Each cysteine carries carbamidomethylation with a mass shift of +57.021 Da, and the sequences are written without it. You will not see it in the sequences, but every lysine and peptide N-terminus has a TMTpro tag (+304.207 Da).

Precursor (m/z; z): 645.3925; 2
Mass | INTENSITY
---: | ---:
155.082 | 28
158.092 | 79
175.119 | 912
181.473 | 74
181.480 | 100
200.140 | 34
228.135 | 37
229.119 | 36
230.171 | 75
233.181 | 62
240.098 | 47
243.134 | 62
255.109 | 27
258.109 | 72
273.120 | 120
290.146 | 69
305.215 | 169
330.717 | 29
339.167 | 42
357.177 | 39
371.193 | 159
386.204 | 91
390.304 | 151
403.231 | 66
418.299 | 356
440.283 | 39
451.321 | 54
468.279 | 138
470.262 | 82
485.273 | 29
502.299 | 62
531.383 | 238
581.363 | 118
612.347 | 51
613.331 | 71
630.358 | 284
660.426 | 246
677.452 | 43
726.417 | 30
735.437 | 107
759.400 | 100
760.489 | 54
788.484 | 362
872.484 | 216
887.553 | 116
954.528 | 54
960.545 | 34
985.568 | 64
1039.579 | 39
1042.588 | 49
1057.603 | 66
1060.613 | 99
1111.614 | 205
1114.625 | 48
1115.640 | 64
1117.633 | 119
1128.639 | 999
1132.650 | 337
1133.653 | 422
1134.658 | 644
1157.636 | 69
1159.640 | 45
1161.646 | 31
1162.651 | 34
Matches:
* IIEQVLDR [almost certain, 99%]
Chemical formula: C51[13C]7H101N13[15N]2O17 | Mass error: +2.3 ppm | Intensity explained: 51% | Bonds covered: 7 of 7 | Protein: Vacuolar protein sorting-associated protein 33B (Vps33b, P59016) | Residues: 524-531 | Order not fixed by the main ion series: none
Peaks accounted for:
* 158.09 = y1-NH3
* 175.12 = y1
* 200.14 = int. QV-CO
* 228.14 = int. QV
* 229.12 = int. LD
* 240.10 = int. EQ-H2O
* 243.13 = int. IE
* 258.11 = int. EQ
* 273.12 = y2-NH3
* 290.15 = y2
* 305.22 = intact tag
* 339.17 = int. EQV-H2O
* 357.18 = int. EQV
* 371.19 = int. IEQ
* 386.20 = y3-NH3
* 390.30 = a1
* 403.23 = y3
* 418.30 = b1
* 470.26 = int. IEQV
* 485.27 = y4-NH3
* 502.30 = y4
* 531.38 = b2
* 612.35 = y5-H2O
* 613.33 = y5-NH3
* 630.36 = y5
* 660.43 = b3
* 759.40 = y6
* 760.49 = a4
* 788.48 = b4
* 872.48 = y7
* 887.55 = b5

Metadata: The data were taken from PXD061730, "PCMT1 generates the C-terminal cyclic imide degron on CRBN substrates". Species in the dataset: Homo sapiens and Mus musculus. The sample: run type: fraction series; material: hippocampus; tmt channels: wild type and Crbn knockout mice (4 each); fraction: 7. The proteins were cleaved with trypsin. Spectra from Orbitrap Eclipse, fragmentation method HCD.